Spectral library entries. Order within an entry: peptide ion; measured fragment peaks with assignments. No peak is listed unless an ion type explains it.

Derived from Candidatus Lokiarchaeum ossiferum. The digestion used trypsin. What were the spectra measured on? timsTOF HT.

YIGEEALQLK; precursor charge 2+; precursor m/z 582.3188
#1 249.155 | 94 [a2]
#2 260.201 | 40 [y2]
#3 334.176 | 44 [b3]
#4 371.225 | 35 [y3-NH3]
#5 435.232 | 33 [y8-H2O 2+]
#6 501.346 | 41 [y4]
#7 572.381 | 66 [y5]
#8 701.422 | 110 [y6]
#9 830.472 | 42 [y7]
#10 869.484 | 42 [y8-H2O]
#11 870.451 | 37 [y8-NH3]
#12 887.484 | 1000 [y8]
#13 904.434 | 32 [b8]
#14 1000.573 | 117 [y9]
Certainty: near certain